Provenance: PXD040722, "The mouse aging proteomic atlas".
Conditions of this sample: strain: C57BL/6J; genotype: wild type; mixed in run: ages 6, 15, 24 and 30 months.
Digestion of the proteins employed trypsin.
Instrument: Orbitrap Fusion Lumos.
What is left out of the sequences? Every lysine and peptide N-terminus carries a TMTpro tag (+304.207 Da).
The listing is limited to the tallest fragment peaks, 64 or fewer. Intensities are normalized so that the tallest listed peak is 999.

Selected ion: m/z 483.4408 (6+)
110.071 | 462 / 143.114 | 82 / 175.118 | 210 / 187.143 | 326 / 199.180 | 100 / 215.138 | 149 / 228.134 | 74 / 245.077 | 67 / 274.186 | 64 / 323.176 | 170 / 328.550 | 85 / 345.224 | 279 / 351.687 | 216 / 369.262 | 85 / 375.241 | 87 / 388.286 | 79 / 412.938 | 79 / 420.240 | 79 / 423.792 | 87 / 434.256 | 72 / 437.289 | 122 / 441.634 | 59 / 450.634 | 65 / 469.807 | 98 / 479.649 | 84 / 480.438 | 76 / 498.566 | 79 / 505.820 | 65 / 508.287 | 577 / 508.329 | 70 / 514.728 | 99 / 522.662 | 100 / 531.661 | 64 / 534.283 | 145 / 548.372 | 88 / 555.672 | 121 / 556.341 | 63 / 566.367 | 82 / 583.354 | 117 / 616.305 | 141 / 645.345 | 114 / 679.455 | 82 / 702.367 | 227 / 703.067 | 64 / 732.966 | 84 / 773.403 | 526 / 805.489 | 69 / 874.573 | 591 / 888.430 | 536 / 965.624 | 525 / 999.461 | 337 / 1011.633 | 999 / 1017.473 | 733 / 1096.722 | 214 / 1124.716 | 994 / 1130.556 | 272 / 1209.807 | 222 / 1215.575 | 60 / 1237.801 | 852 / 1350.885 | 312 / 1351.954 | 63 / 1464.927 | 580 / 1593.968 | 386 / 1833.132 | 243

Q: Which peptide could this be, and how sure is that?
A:
- KHHLIINEATLEDAGHYAVR [secure]

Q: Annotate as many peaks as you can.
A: 110.071: immonium H, 175.118: y1, 187.143: int(TL-CO), 215.138: int(TL), 228.134: int(IN), 245.077: int(ED), 274.186: y2, 323.176: y5++, 345.224: y3, 351.687: y6++, 369.262: b1++, 480.438: parent-H2O^6, 508.287: y4, 555.672: b9+++, 616.305: y11++, 645.345: y5, 702.367: y6, 732.966: b7++, 773.403: y7, 874.573: b2, 888.430: y8, 999.461: y9-H2O, 1011.633: b3, 1017.473: y9, 1096.722: a4, 1124.716: b4, 1130.556: y10, 1209.807: a5, 1237.801: b5, 1350.885: b6, 1464.927: b7, 1593.968: b8

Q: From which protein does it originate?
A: Myosin-binding protein C, cardiac-type (Mybpc3, O70468), residues 505 to 524.

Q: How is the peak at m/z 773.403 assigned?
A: m/z 773.403, ion y7, the last 7 residues (AGHYAVR), charge 1+.

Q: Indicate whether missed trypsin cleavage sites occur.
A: 1 left uncut: after K1.